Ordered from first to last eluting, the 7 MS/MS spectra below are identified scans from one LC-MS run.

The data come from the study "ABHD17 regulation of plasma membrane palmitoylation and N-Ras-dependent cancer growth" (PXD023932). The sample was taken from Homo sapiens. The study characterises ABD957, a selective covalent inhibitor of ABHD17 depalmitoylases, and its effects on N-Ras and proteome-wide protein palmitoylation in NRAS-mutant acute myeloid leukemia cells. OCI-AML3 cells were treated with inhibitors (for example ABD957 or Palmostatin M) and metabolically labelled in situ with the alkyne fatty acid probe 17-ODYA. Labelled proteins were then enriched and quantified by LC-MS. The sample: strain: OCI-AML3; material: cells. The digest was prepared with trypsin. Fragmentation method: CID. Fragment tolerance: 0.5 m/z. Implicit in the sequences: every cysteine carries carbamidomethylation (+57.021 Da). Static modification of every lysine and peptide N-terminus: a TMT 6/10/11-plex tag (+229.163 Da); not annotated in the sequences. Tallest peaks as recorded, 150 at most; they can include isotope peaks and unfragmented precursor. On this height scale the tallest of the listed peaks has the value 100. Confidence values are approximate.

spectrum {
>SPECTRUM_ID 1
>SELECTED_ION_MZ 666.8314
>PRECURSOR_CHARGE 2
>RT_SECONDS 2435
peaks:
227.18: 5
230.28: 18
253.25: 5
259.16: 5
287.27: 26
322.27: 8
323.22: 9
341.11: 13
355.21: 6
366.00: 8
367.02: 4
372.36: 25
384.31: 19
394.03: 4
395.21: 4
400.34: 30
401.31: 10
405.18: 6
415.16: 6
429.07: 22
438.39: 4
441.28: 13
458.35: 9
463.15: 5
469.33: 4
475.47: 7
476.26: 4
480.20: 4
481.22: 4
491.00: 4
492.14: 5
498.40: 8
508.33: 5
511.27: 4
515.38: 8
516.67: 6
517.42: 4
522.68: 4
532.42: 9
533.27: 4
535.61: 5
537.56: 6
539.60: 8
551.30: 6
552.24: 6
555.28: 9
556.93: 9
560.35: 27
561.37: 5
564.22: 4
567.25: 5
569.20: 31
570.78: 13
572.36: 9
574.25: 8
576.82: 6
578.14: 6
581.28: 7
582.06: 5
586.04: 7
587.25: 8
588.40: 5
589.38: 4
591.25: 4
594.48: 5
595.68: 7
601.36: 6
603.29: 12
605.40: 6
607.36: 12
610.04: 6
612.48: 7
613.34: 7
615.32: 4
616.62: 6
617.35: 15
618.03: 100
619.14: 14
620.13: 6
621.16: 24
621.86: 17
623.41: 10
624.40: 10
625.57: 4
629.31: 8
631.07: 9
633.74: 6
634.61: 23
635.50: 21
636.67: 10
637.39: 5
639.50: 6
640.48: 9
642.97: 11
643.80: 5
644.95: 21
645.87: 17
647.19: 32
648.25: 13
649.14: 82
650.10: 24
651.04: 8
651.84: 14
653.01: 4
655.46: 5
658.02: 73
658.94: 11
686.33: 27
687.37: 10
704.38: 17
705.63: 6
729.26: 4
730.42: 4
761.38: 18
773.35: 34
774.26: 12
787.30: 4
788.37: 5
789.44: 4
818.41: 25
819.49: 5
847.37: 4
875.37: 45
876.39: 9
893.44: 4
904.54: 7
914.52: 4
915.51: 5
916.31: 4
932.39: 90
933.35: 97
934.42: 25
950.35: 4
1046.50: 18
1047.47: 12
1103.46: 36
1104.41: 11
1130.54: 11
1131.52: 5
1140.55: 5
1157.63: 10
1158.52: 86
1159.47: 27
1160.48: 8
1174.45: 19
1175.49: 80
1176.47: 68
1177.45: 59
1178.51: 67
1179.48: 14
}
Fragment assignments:
572.36: y6
773.35: y9
933.35: y10
1046.50: y11
287.27: b1
400.34: b2
560.35: b3
647.19: b4
704.38: b5
761.38: b6
818.41: b7
875.37: b8
932.39: b9
1158.52: b11
555.28: y6-NH3
914.52: b9-H2O
1140.55: b11-H2O
259.16: a1
372.36: a2
1130.54: a11
458.35: y4 or y10-H2O²⁺
629.31: y7 or b4-H2O
686.33: y8 or b5-H2O
658.02: precursor-H2O²⁺
561.37: b3 iso1
648.25: b4 iso1
774.26: y9 iso1
819.49: b7 iso1
876.39: b8 iso1
934.42: y10 iso1
1047.47: y11 iso1
1159.47: b11 iso1
Peptide: GICSGGGGGPER [secure, 99%]
PTMs: only the fixed ones | Theoretical neutral mass: 1331.6455 Da | Error: +2.1 ppm | Measured neutral mass: 1331.648 Da

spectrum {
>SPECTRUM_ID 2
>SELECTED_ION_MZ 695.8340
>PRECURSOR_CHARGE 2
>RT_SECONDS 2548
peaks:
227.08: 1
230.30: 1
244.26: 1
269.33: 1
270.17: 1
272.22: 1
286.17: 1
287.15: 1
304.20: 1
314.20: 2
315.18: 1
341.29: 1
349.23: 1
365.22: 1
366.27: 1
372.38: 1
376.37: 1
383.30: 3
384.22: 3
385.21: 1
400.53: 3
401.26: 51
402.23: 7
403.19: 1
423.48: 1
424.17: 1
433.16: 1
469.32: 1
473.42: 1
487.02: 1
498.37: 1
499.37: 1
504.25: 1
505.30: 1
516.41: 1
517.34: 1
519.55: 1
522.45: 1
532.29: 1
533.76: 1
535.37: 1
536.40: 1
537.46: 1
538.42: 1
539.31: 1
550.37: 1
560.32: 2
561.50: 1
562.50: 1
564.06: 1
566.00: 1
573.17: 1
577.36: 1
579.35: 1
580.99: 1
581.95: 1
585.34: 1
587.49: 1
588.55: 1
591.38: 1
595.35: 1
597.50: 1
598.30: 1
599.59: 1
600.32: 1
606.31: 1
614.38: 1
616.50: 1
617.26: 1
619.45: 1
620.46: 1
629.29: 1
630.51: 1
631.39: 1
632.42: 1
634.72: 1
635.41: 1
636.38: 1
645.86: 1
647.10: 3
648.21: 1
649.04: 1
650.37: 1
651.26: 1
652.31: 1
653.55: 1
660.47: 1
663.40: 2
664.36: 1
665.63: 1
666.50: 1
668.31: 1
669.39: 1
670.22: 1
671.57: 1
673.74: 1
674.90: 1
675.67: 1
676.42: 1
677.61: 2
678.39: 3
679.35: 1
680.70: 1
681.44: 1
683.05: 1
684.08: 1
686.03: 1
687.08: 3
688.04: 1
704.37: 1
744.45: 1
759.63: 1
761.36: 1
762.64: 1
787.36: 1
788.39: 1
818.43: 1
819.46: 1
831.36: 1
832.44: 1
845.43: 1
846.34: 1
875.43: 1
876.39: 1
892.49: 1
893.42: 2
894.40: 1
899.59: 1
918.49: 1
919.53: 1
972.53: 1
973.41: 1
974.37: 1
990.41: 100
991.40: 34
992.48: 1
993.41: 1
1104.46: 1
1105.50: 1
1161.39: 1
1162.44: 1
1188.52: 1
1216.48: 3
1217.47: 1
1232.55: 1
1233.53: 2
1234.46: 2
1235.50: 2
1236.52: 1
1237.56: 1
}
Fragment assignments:
401.26: y3
991.40: y10
560.32: b3
990.41: b9
1216.48: b11
384.22: y3-NH3
385.21: y3-NH3 iso1
402.23: y3 iso1
561.50: b3 iso1
992.48: y10 iso1
1217.47: b11 iso1
Peptide: GICSGGGGDPER [secure, 99%]
PTMs: only the fixed ones | Theoretical neutral mass: 1389.6510 Da | Error: +1.8 ppm | Measured neutral mass: 1389.653 Da

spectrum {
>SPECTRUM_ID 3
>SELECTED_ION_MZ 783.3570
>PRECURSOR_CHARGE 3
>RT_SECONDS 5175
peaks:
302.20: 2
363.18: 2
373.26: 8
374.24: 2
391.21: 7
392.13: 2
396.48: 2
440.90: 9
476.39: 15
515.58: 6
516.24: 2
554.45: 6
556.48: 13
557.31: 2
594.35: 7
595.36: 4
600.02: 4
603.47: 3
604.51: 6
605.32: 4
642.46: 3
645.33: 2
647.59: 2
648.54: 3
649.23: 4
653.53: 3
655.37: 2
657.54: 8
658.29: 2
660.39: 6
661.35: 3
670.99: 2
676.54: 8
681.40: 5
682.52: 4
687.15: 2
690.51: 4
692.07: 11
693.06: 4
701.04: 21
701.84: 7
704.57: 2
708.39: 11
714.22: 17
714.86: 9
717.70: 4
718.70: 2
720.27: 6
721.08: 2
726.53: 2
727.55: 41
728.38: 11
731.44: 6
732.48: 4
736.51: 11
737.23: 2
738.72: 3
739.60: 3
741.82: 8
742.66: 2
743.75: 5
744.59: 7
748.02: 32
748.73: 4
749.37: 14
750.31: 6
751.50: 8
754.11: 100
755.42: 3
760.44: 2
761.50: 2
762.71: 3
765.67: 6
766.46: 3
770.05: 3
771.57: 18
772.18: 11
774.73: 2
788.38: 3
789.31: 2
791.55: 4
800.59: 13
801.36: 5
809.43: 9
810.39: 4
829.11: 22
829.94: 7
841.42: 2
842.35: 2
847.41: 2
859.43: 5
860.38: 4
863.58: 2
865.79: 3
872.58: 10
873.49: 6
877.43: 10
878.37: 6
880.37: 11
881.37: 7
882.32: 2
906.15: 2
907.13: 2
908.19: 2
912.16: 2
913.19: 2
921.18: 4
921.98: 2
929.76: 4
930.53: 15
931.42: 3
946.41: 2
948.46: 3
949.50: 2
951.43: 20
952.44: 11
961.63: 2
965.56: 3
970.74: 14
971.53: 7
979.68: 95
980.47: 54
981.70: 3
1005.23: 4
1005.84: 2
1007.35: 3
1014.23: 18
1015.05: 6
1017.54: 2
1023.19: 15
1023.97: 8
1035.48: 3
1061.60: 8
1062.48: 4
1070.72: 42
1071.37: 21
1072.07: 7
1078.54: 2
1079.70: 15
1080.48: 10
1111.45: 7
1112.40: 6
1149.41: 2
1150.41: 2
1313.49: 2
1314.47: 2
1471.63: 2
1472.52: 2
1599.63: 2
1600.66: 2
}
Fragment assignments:
391.21: y4
749.37: y8
877.43: y9
948.46: y10
1035.48: y11
1150.41: y12
594.35: b4
681.40: b5
809.43: b6
880.37: b7
440.90: b7²⁺
951.43: b8
476.39: b8²⁺
1111.45: b9
556.48: b9²⁺
1313.49: b11
657.54: b11²⁺
701.04: b12²⁺
1471.63: b13
736.51: b13²⁺
1599.63: b14
800.59: b14²⁺
829.11: b15²⁺
872.58: b16²⁺
979.68: b18²⁺
1023.19: b19²⁺
1079.70: b20²⁺
859.43: y9-H2O
727.55: b13-H2O²⁺
1014.23: b19-H2O²⁺
1070.72: b20-H2O²⁺
692.07: y7 or b12-H2O²⁺
392.13: y4 iso1
750.31: y8 iso1
810.39: b6 iso1
878.37: y9 iso1
881.37: b7 iso1
949.50: y10 iso1
952.44: b8 iso1
1314.47: b11 iso1
1472.52: b13 iso1
1600.66: b14 iso1
Peptide: GGSYSQAACSDSAQGSDVSLTA [probable, 90%]
PTMs: only the fixed ones | Theoretical neutral mass: 2347.0437 Da | Error: +2.3 ppm | Measured neutral mass: 2347.049 Da

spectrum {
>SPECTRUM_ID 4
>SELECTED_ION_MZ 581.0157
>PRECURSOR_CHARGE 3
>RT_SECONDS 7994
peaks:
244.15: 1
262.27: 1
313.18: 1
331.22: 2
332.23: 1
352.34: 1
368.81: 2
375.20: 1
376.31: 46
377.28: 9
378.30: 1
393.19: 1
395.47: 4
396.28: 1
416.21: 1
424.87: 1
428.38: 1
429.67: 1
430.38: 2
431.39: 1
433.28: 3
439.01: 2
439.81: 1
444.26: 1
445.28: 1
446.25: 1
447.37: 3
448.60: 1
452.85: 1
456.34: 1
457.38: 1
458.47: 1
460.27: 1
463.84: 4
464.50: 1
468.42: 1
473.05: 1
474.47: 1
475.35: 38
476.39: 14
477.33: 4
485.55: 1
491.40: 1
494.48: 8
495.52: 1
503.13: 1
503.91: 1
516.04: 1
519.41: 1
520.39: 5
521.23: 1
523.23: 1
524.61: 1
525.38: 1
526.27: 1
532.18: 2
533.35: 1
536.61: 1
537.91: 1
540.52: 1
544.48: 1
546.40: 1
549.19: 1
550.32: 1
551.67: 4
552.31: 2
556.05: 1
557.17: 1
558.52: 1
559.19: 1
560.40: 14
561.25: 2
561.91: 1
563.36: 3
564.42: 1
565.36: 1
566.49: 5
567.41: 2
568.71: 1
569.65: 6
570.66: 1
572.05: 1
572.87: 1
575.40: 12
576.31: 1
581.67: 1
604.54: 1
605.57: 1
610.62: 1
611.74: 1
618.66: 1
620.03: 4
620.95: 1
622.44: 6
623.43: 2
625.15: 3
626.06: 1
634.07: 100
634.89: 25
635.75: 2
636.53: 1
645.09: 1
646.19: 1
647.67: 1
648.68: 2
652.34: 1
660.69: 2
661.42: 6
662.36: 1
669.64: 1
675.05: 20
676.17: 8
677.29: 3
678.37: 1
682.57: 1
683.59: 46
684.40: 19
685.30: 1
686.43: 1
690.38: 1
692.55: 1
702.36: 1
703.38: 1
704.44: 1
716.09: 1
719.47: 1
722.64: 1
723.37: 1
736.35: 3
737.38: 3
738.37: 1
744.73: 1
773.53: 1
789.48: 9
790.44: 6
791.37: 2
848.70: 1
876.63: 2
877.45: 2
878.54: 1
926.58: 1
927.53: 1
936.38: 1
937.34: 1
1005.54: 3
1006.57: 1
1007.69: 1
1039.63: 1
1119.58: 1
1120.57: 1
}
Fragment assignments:
376.31: y1
475.35: y2
622.44: y3
736.35: y4
433.28: y5²⁺
331.22: b1
430.38: b2
789.48: b5
395.47: b5²⁺
876.63: b6
439.01: b6²⁺
1005.54: b7
560.40: b8²⁺
634.07: b9²⁺
683.59: b10²⁺
575.40: precursor-H2O³⁺
377.28: y1 iso1
431.39: b2 iso1
476.39: y2 iso1
623.43: y3 iso1
790.44: b5 iso1
1006.57: b7 iso1
Peptide: TVFVLSENFVK [secure, 99%]
PTMs: only the fixed ones | Theoretical neutral mass: 1740.0228 Da | Error: +1.4 ppm | Measured neutral mass: 1740.025 Da

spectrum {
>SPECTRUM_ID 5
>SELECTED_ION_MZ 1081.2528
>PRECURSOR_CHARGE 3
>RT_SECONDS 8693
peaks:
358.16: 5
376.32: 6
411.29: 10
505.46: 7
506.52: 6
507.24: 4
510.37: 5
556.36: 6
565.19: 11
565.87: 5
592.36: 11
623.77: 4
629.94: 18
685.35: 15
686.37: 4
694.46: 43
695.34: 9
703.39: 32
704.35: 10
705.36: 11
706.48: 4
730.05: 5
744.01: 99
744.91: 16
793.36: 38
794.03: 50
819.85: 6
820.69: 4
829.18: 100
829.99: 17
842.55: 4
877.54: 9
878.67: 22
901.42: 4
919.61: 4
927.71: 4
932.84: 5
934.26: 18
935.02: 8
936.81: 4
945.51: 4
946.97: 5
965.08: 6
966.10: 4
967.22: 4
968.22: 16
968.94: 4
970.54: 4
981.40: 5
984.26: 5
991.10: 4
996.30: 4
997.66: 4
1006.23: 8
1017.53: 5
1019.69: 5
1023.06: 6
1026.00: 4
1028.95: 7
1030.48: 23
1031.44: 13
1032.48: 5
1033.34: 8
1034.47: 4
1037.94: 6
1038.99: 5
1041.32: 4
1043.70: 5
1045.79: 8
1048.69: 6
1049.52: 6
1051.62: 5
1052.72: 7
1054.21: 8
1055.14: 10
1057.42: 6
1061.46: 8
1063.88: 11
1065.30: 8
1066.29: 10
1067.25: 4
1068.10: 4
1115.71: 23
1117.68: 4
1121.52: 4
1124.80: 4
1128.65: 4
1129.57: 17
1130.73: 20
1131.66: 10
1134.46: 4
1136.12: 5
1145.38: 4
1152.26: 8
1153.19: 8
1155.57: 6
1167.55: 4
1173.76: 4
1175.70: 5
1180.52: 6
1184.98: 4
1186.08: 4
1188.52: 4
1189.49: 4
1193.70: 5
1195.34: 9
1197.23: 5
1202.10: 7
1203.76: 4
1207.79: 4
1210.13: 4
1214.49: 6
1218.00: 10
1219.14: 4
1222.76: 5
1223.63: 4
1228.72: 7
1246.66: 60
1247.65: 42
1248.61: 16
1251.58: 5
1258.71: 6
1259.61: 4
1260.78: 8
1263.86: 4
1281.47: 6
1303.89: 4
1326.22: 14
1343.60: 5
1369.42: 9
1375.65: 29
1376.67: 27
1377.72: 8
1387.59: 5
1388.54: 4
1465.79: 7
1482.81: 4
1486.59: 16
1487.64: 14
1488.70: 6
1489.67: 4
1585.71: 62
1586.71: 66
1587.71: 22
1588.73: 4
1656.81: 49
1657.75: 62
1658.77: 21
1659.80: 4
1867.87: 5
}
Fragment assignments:
376.32: y1
592.36: y3
705.36: y4
1246.66: y9
1375.65: y10
1656.81: y13
829.18: y13²⁺
878.67: y14²⁺
703.39: b5
901.42: b7
1030.48: b8
1129.57: b9
1258.71: b10
629.94: b10²⁺
1387.59: b11
694.46: b11²⁺
1486.59: b12
744.01: b12²⁺
1585.71: b13
793.36: b13²⁺
877.54: b15²⁺
934.26: b16²⁺
1369.42: b24²⁺
685.35: b5-H2O
686.37: b5-H2O iso1
704.35: b5 iso1
706.48: y4 iso1
1031.44: b8 iso1
1247.65: y9 iso1
1259.61: b10 iso1
1376.67: y10 iso1
1388.54: b11 iso1
1487.64: b12 iso1
1586.71: b13 iso1
1657.75: y13 iso1
Peptide: AATTEPTEVEEVVPALEPTETLLSEK [secure, 99%]
PTMs: only the fixed ones | Theoretical neutral mass: 3240.7270 Da | Error: +2.9 ppm | Measured neutral mass: 3240.737 Da

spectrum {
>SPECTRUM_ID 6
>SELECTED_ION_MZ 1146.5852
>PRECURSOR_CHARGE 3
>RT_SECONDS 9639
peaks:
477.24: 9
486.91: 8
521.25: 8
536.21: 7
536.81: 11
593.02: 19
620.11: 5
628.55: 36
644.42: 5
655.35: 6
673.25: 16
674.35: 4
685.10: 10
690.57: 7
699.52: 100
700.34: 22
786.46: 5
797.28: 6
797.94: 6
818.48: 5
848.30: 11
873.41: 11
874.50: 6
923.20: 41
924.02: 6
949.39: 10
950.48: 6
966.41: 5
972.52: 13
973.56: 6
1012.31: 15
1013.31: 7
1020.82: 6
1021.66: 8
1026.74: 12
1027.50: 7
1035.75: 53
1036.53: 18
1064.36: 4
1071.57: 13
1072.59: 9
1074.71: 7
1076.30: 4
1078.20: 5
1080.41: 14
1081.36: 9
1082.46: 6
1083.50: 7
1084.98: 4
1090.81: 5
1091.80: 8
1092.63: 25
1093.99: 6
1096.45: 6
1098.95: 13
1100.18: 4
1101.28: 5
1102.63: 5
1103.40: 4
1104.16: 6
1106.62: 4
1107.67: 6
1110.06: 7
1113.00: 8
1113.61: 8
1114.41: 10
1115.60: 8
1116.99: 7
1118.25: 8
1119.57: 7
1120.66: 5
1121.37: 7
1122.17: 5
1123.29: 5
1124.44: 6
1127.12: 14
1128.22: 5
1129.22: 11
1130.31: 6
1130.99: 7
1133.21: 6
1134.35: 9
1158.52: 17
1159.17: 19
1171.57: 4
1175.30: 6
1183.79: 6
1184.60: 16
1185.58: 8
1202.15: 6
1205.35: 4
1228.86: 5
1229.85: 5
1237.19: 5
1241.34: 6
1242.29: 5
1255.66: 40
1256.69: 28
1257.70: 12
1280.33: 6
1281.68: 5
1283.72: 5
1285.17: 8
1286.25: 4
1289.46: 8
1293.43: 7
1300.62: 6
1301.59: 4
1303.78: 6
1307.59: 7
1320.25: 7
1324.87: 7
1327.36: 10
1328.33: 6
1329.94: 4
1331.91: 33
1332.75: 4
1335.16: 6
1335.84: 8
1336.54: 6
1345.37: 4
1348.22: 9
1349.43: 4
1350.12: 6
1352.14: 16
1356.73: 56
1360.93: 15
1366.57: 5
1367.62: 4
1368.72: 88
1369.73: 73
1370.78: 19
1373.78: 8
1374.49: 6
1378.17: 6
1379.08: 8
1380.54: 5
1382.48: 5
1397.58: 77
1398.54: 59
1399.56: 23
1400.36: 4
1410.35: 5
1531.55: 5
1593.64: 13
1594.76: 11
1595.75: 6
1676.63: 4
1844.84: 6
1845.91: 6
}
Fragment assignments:
521.25: y4
620.11: y5
949.39: y8
1080.41: y9
1300.62: y11
1397.58: y12
699.52: y12²⁺
1593.64: y14
848.30: y15²⁺
1035.75: y18²⁺
644.42: b3
873.41: b5
972.52: b6
1071.57: b7
1184.60: b8
593.02: b8²⁺
1255.66: b9
628.55: b9²⁺
1368.72: b10
1844.84: b14
923.20: b14²⁺
874.50: b5 iso1
950.48: y8 iso1
973.56: b6 iso1
1072.59: b7 iso1
1081.36: y9 iso1
1185.58: b8 iso1
1256.69: b9 iso1
1301.59: y11 iso1
1369.73: b10 iso1
1398.54: y12 iso1
1594.76: y14 iso1
1845.91: b14 iso1
Peptide: WIDTQVVLALPYDTPVPGYMNNTVNTMR [probable, 90%]
PTMs: only the fixed ones | Theoretical neutral mass: 3436.7362 Da | Error: -0.7 ppm | Measured neutral mass: 3436.734 Da

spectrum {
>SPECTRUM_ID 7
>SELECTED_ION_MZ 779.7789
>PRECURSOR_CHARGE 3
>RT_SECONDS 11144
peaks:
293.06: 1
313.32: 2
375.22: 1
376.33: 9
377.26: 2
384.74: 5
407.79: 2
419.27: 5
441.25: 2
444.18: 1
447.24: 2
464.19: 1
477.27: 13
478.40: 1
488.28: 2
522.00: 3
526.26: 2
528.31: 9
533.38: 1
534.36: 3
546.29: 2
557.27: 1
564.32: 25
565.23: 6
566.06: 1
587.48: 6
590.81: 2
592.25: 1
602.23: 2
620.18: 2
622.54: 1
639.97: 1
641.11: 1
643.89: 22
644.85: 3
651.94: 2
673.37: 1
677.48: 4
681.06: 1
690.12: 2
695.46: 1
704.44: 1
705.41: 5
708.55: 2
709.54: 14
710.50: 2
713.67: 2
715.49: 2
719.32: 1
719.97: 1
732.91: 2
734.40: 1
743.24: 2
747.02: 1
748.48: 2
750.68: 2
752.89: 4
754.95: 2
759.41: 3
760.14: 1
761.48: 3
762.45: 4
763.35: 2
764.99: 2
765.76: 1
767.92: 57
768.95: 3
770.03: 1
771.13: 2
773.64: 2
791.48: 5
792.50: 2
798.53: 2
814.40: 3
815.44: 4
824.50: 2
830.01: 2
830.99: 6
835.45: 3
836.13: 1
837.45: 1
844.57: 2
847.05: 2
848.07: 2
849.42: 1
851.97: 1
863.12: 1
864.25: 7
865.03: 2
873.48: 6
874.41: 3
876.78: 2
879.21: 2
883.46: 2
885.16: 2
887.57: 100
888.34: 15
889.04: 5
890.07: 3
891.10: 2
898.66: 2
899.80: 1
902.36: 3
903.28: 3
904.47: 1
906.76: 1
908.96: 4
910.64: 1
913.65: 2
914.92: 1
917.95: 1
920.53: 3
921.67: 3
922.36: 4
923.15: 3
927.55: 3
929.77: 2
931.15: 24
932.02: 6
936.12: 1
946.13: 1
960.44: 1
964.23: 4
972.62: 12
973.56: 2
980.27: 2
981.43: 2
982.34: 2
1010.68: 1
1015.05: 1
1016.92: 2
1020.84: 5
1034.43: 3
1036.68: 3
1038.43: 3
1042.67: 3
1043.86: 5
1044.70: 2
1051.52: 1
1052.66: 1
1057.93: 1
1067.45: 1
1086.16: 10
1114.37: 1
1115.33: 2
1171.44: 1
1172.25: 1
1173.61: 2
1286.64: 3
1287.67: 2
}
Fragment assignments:
376.33: y1
477.27: y2
564.32: y3
677.48: y4
791.48: y5
920.53: y6
762.45: y11²⁺
814.40: b6
927.55: b7
1042.67: b8
1173.61: b9
1286.64: b10
643.89: b10²⁺
709.54: b11²⁺
887.57: b14²⁺
931.15: b15²⁺
972.62: b16-H2O²⁺
377.26: y1 iso1
478.40: y2 iso1
565.23: y3 iso1
792.50: y5 iso1
1287.67: b10 iso1
Peptide: TGTIIVIDMLMENISTK [probable, 90%]
PTMs: only the fixed ones | Theoretical neutral mass: 2336.3101 Da | Error: +2.0 ppm | Measured neutral mass: 2336.315 Da